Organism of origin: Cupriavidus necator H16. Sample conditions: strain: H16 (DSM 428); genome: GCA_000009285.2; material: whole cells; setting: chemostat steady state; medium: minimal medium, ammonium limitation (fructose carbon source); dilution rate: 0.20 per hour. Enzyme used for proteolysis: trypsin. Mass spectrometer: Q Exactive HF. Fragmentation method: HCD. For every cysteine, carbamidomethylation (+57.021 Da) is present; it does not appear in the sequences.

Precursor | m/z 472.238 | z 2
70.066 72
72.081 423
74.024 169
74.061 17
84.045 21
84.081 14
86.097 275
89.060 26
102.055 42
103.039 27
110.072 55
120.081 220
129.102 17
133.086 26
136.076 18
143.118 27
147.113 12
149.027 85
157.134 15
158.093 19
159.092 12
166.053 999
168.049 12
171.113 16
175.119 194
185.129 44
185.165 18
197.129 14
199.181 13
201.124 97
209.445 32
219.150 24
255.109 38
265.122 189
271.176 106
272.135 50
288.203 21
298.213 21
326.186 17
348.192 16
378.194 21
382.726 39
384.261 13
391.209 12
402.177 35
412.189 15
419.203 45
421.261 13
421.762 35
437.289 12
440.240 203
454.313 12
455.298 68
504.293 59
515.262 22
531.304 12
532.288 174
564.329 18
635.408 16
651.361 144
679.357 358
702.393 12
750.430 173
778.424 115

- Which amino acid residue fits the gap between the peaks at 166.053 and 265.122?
  The residue matching the gap of 99.069 is valine (V), residue mass 99.068.

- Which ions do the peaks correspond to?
  72.081	imm. V
86.097	imm. L/I
102.055	y1-CH4SO
120.081	imm. F
166.053	y1
201.124	y2-CH4SO
255.109	b2-NH3
265.122	y2
272.135	b2
348.192	y3-CH4SO
391.209	a3
402.177	b3-NH3
412.189	y3
419.203	b3
440.240	prec-CH4SO++
504.293	a4
515.262	b4-NH3
532.288	b4
564.329	RFLF internal
651.361	a5
679.357	b5
750.430	a6
778.424	b6

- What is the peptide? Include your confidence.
  DRFLFVM[+15.9949] (0.98)

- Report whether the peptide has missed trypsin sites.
  The missed-cleavage count is 1, with no cut after R2.

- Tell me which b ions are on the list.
  b2, b3, b4, b5 and b6.

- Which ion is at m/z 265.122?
  m/z 265.122 is assigned as y2, that is, the last 2 residues (VM), charge 1+.

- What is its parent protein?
  Ribulose bisphosphate carboxylase large chain, chromosomal (cbbL1, Q0K1E0), residues 219 to 225; number of other genes with the same peptide: 1.